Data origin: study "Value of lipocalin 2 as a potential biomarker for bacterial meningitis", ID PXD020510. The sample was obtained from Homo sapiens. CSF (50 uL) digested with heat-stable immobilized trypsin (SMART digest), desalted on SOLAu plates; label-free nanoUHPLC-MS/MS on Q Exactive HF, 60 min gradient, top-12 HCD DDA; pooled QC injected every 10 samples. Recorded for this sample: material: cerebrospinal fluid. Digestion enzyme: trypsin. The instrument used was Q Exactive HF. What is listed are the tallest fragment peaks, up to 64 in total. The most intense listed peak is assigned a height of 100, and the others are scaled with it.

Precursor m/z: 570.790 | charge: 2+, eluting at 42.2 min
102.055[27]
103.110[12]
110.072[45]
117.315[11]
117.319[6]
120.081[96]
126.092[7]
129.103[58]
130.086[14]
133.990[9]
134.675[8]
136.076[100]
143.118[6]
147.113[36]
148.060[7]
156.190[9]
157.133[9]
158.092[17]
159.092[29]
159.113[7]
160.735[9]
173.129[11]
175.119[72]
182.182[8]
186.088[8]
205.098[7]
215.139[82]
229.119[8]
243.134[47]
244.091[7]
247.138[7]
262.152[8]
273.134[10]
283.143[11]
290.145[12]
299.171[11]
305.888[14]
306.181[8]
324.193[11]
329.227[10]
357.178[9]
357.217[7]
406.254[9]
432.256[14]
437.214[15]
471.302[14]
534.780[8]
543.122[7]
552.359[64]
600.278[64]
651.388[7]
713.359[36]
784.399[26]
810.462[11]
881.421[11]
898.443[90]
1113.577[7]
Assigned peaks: 175.119 is y1+; 290.145 is y2+; 437.214 is y3+; 600.278 is y4+; 713.359 is y5+; 784.399 is y6+; 898.443 is y7+; 243.134 is b2+; 357.178 is b3+; 158.092 is y1-NH3+; 881.421 is y7-NH3+; 215.139 is a2+; 186.088 is internal-NA; 244.091 is internal-EN; 299.171 is internal-NAL; 102.055 is imm(E); 120.081 is imm(F); 136.076 is imm(Y)
Top hit: LENALYFDR
Certainty: firm, 99%
Mods: none; Molecular formula: C52H77N13O16; Monoisotopic mass: 1139.5611 Da; Protein match: Gliomedin (GLDN, Q6ZMI3); Location: 406-414; Observed mass: 1139.565 Da; Order taken from the database: L1-E2